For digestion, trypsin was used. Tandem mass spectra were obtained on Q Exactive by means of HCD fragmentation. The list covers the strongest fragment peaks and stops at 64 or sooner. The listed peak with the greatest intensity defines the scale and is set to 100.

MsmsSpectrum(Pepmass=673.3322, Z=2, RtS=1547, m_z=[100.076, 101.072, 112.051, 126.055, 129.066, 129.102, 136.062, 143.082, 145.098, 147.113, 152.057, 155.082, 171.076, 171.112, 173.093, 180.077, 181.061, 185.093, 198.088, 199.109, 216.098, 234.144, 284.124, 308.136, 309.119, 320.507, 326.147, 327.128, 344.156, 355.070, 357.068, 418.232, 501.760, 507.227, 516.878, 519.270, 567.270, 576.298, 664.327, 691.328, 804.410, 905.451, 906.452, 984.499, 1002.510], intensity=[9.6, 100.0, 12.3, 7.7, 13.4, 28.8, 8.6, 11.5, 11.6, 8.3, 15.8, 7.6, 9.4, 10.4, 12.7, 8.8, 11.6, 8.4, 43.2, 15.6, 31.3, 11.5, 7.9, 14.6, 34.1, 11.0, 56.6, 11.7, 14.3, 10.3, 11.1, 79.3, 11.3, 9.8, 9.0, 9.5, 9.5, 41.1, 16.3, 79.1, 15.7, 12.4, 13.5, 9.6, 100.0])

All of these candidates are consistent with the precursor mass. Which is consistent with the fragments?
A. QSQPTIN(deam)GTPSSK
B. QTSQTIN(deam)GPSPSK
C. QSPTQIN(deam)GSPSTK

Result: A, QSQPTIN(deam)GTPSSK.

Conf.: very high
Peak assignments:
1002.510 y10
101.072 a1
418.232 y4
691.328 y7
326.147 b3-H2O
198.088 b2-H2O
576.298 y6
216.098 b2
129.102 y1-H2O
664.327 parent-H2O++
804.410 y8
199.109 internal-PT
344.156 b3
906.452 y9 isotope
905.451 y9
327.128 b3-NH3
234.144 y2
501.760 y10++
171.112 internal-PT-CO
984.499 y10-H2O
519.270 y5
185.093 internal-PS
147.113 y1